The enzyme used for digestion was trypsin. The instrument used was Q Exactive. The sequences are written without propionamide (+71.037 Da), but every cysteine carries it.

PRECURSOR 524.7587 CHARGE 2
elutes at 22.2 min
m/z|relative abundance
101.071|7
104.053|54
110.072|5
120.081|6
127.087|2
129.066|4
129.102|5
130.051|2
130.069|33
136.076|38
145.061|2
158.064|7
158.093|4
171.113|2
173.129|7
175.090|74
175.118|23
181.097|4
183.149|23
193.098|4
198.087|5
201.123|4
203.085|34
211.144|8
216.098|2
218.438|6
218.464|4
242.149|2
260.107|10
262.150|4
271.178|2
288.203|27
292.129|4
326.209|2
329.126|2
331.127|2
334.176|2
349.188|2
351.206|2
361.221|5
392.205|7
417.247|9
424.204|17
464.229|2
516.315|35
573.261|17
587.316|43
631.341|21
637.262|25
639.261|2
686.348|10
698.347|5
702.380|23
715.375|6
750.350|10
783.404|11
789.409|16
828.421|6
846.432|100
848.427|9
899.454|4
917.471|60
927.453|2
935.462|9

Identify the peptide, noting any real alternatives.
MAGSADVEIR (confidence 99%)

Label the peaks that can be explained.
m/z 175.118: y(1)
m/z 288.203: y(2)
m/z 417.247: y(3)
m/z 516.315: y(4)
m/z 631.341: y(5)
m/z 702.380: y(6)
m/z 789.409: y(7)
m/z 846.432: y(8)
m/z 917.471: y(9)
m/z 203.085: b(2)
m/z 260.107: b(3)
m/z 158.093: y(1)-NH3
m/z 271.178: y(2)-NH3
m/z 828.421: y(8)-H2O
m/z 899.454: y(9)-H2O
m/z 329.126: b(4)-H2O
m/z 175.090: a(2)
m/z 101.071: int. AG-CO
m/z 129.066: int. AG
m/z 145.061: int. GS
m/z 198.087: int. AGS-H2O
m/z 216.098: int. AGS
m/z 331.127: int. GSAD
m/z 104.053: immonium M
Probable second peptide in the scan: LGYQPEVSR [z=2] - b(2) 171.113, y(2) 262.150, b(3) 334.176, y(3) 361.221, y(5) 587.316, y(6) 715.375, y(8) 935.462